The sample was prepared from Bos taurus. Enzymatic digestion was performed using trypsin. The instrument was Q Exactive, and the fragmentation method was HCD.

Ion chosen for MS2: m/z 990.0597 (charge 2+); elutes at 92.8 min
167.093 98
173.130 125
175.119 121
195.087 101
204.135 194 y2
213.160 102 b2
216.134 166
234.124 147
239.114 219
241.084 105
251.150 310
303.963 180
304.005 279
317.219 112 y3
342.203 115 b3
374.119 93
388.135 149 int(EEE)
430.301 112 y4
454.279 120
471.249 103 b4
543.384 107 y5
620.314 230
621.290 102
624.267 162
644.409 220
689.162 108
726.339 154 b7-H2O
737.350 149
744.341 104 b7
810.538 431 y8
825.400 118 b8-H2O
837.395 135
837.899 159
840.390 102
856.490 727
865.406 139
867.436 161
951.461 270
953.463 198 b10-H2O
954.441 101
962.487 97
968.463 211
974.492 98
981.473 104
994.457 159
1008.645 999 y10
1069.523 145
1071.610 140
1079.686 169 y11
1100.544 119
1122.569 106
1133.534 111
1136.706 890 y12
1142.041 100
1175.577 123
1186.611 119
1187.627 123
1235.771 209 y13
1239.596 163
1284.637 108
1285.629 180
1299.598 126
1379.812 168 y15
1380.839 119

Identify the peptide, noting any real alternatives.
LVEEEGSVGAPTPGLLLIGK
Conf.: 99%

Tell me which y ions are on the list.
y2, y3, y4, y5, y8, y10, y11, y12, y13 and y15.